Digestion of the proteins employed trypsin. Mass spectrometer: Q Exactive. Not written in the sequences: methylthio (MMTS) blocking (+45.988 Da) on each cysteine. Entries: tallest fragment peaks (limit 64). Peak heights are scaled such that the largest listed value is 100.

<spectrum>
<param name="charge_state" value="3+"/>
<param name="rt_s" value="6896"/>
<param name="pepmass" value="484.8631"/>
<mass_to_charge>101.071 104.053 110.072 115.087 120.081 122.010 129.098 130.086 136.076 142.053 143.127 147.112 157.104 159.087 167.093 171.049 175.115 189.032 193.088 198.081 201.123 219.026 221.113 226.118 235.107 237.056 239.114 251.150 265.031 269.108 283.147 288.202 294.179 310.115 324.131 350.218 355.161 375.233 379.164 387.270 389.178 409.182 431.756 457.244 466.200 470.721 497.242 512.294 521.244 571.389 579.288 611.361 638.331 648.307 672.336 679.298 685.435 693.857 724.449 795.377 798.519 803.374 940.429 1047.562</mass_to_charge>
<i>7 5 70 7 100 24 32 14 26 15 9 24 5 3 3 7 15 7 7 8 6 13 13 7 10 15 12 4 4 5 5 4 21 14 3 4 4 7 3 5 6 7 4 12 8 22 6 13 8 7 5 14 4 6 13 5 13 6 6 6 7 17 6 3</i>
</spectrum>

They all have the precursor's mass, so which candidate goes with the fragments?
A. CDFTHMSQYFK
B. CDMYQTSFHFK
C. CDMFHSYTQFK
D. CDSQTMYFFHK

Answer: A (CDFTHMSQYFK). The b and y ions that match come to 9 for A, 3 for B, 3 for C and 2 for D.

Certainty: 99%
Peak identities: 120.081 [Imm-F], 110.072 [Imm-H], 136.076 [Imm-Y], 122.010 [a1], 147.112 [y1], 470.721 [y7^2], 294.179 [y2], 803.374 [y6], 130.086 [y1-NH3], 672.336 [y5], 457.244 [y3], 239.114 [internal TH], 521.244 [y8^2], 101.071 [Imm-Q], 940.429 [y7], 104.053 [Imm-M], 269.108 [internal HM], 265.031 [b2]